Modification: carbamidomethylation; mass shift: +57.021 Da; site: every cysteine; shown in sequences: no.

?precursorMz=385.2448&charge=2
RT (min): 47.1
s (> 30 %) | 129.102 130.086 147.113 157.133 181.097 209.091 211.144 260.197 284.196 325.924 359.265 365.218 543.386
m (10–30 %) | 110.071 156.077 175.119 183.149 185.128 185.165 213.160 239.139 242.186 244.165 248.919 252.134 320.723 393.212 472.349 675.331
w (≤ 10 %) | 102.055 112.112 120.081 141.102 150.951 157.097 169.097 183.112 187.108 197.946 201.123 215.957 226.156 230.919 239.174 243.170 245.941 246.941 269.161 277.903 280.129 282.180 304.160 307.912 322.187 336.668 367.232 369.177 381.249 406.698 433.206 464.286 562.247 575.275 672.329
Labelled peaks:
147.113	y1
260.197	y2
359.265	y3
472.349	y4
543.386	y5
320.723	y6²⁺
129.102	y1-H2O
130.086	y1-NH3
242.186	y2-H2O
243.170	y2-NH3
209.091	b2-H2O
280.129	b3-H2O
393.212	b4-H2O
102.055	a1
282.180	internal PAL
284.196	internal ALV
381.249	internal PALV
Proposed peptides:
1. EPALVLK 0.99
Elemental formula: C36H64N8O10
Matched intensity: 47%
Cleavages seen: 6 of 6
Protein: Receptor-type tyrosine-protein phosphatase eta (PTPRJ, Q12913)
Residues the ladder does not order: none

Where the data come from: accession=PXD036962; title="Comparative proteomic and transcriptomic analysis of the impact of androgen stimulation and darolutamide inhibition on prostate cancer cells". The material is from Homo sapiens. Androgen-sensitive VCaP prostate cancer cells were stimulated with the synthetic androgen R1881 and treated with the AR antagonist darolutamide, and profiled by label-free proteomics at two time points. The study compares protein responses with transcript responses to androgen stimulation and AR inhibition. Sample conditions: strain: VCaP; material: prostate cancer cell line. Proteolytic enzyme: trypsin. Note that the data were acquired on Q Exactive Plus with HCD fragmentation.